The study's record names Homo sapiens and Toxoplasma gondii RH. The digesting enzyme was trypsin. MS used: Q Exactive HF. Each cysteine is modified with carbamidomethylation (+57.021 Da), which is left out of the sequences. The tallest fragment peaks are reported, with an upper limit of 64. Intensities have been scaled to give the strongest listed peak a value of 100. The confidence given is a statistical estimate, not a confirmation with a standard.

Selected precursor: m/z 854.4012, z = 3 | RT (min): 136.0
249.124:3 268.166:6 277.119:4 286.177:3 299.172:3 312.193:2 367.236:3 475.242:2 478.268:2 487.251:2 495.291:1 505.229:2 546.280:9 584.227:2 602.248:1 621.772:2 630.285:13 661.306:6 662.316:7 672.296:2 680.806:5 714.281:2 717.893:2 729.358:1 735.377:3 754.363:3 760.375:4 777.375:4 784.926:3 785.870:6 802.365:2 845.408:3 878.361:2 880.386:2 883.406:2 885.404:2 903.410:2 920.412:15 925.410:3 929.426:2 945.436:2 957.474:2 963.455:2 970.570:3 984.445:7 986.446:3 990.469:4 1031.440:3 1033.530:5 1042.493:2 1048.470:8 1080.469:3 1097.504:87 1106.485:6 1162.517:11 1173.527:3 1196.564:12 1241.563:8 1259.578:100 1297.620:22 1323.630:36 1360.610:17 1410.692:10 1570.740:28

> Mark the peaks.
- y3 +HYR, 475.24
- y4 +A, 546.28
- y5 +D, 661.31
- y6 +V, 760.38
- y7 +C, 920.41
- y8 +Q, 1048.47
- y9 +N, 1162.52
- y10 +P, 1259.58
- y10++, 630.29
- y11 +T, 1360.61
- y11++, 680.81
- y13 +PL, 1570.74
- y13++, 785.87
- b2 +FE, 277.12
- b4 +ID, 505.23
- b8, 878.36
- y8-NH3, 1031.44
- y10-H2O, 1241.56
- y10-NH3++, 621.77
- y11-NH3++, 672.30
- y13-NH3++, 777.38
- y17-NH3++, 963.46
- b5-NH3, 602.25
- a2, 249.12
- GLP internal, 268.17
- PLT internal, 312.19

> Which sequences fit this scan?
FEIDNDSGLPLTPNQCVDAHYR [99%]
Apparently also in the isolation window: QAVITVPAYFNDSQR (2+, m/z 854.94): b3 299.17, y9 1097.50, y10 1196.56, y11 1297.62